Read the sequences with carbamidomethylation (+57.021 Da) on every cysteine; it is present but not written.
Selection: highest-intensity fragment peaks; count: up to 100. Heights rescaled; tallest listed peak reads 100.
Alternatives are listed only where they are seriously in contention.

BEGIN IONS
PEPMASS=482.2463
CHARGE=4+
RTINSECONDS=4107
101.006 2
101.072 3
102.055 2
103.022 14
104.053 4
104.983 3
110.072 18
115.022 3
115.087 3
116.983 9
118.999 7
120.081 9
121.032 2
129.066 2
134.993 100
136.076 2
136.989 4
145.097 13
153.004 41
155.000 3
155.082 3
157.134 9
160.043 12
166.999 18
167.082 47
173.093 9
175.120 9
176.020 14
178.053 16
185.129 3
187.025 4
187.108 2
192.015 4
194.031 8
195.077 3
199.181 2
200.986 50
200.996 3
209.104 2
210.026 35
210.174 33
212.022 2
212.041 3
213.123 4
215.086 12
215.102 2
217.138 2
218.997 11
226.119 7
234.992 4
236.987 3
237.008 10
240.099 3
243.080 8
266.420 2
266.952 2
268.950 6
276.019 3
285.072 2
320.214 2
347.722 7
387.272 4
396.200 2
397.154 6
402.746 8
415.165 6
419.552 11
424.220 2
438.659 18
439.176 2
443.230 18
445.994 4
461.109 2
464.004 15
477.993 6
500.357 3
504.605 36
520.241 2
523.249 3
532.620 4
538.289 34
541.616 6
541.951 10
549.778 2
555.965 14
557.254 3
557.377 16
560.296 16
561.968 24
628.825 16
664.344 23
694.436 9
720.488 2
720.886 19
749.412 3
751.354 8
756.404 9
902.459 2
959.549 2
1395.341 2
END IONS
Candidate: (pyro)-QMATALAHCHQHGLVLR
Certainty: 99%
Modifications: cyclisation to pyroglutamate on the N-terminus
Molecular formula: C82H132N28O22S2
Precursor mass error: +2.5 ppm
Matched intensity: 32%
Cleavages seen: 13 of 16
Protein's organism: Homo sapiens
Neutral mass: 1924.956 Da
Peak annotations:
101.072  Imm-Q
104.053  Imm-M
110.072  Imm-H
175.120  y1+
215.086  a2+
243.080  b2+
347.722  y6++
387.272  y3+
397.154  b4-H2O+
415.165  b4+
419.552  y10+++
443.230  y11+++
477.993  parent-NH3++++
500.357  y4+
504.605  y13+++
538.289  y14+++
557.377  y5+
560.296  y9++
561.968  y15+++
628.825  y10++
664.344  y11++
694.436  y6+
720.886  y12++
756.404  y13++
959.549  y8+

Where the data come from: The origin of the sample is Homo sapiens. Experimental condition: strain: U2OS; material: cells; method: Q Exactive HF. The digesting enzyme was trypsin. For these spectra the fragmentation method was HCD.